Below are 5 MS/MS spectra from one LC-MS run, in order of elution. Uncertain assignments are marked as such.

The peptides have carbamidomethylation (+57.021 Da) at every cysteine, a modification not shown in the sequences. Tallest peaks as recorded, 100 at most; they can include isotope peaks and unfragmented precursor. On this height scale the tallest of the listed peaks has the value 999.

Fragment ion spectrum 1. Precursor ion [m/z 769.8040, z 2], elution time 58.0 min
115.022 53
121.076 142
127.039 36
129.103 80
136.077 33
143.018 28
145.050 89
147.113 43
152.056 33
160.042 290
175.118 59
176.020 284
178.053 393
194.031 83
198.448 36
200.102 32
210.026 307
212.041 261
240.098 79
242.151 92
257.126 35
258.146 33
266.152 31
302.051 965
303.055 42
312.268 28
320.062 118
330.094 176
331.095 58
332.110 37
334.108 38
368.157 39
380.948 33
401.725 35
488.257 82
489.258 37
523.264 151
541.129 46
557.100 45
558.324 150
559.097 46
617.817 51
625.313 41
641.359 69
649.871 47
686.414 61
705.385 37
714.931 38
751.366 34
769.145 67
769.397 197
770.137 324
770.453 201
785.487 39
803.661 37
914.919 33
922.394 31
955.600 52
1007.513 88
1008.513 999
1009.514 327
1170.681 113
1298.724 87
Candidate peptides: none found

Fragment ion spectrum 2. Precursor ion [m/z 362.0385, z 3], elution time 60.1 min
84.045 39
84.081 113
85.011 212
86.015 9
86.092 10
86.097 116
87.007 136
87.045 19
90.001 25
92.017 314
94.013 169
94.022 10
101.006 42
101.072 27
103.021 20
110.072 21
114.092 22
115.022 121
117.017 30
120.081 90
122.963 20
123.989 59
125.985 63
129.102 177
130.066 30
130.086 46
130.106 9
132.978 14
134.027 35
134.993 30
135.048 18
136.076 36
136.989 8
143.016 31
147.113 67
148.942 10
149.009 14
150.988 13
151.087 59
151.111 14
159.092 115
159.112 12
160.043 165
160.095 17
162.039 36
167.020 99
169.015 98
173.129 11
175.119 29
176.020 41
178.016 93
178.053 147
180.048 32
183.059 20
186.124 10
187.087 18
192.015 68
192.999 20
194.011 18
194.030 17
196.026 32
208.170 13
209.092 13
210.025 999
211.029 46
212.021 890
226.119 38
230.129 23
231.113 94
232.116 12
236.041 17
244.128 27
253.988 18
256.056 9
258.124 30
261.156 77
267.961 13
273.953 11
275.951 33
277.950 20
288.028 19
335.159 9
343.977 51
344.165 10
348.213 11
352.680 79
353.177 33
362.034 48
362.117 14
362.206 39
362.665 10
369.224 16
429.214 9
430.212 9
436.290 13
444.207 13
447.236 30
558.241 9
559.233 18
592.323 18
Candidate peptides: unidentified

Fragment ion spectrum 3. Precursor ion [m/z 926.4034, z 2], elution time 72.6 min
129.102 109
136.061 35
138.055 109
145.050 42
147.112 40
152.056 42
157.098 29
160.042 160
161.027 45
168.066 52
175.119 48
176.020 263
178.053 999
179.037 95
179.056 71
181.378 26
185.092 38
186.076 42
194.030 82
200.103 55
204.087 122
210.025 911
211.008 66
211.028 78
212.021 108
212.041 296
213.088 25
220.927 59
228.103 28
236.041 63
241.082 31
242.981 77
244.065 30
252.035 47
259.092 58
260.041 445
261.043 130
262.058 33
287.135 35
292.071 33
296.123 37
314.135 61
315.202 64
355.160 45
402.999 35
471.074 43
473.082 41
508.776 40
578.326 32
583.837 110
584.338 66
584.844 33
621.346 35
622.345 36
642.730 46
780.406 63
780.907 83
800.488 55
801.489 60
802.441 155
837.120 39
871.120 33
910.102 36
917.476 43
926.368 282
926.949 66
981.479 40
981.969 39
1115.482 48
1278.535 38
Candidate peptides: not identified

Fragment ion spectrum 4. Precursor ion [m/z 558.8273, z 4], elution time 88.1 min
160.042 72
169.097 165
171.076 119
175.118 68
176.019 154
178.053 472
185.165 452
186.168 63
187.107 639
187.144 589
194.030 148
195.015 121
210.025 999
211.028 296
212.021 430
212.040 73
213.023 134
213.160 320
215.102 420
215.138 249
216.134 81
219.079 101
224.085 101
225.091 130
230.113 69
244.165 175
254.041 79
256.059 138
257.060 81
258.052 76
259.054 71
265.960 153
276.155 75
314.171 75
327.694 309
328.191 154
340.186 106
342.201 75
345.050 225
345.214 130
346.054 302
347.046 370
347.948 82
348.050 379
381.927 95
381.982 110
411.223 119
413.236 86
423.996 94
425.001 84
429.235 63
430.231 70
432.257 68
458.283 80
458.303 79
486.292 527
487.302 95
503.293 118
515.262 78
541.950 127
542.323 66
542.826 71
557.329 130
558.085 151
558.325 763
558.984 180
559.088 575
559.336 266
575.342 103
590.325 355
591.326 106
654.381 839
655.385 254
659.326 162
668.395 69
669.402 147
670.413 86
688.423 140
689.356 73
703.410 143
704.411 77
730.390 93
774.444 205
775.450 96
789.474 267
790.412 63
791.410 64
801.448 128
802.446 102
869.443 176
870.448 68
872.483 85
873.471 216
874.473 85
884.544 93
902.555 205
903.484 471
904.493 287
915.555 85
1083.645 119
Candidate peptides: no peptide assigned

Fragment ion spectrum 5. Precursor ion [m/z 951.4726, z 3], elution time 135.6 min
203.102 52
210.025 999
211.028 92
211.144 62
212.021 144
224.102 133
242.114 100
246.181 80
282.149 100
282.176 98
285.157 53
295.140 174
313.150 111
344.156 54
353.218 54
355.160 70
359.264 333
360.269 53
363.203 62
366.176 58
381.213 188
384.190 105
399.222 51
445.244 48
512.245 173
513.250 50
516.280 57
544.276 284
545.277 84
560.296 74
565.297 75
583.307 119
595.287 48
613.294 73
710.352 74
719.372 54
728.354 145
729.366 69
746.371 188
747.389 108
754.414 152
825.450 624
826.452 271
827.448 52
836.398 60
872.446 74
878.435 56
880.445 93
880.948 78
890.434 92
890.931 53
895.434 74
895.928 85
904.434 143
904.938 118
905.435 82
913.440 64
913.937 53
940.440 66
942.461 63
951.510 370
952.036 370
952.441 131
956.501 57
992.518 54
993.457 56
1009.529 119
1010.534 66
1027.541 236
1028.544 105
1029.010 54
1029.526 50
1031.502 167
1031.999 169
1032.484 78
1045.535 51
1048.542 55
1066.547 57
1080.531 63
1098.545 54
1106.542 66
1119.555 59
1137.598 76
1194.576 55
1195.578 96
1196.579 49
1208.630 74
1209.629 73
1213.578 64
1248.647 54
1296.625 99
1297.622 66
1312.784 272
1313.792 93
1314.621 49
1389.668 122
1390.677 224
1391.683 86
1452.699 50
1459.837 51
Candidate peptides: no peptide assigned

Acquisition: The sample material stems from Nicotiana benthamiana. Experimental condition: material: leaves; extract: immunoprecipitation. Enzyme: trypsin. MS instrument: Q Exactive.